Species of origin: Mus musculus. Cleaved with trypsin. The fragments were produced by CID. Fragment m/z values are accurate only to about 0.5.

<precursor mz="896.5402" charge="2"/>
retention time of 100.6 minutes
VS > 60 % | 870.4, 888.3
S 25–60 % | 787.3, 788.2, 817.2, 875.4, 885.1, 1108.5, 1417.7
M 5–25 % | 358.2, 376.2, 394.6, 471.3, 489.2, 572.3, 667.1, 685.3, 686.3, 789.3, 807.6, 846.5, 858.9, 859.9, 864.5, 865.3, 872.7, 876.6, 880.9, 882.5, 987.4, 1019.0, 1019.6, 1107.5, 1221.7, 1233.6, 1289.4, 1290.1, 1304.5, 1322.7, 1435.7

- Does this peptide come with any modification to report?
  Yes. What should be reported: a TMT 6/10/11-plex tag on the N-terminus and a TMT 6/10/11-plex tag on K12.

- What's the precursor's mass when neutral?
  1791.066 Da, found by subtracting 1.00728 from the m/z and multiplying the difference by 2.

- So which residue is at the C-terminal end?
  Lysine (K)

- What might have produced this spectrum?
  (tmt)-QLTIFNSQAAIK(tmt), 99%

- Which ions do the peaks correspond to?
  376.2 [y1], 489.2 [y2], 846.5 [y6], 1107.5 [y8], 358.2 [b1], 572.3 [b3], 685.3 [b4], 1417.7 [y11-NH3], 471.3 [b2 or y2-H2O], 888.3 [precursor-NH3++], 686.3 [b4 M+1]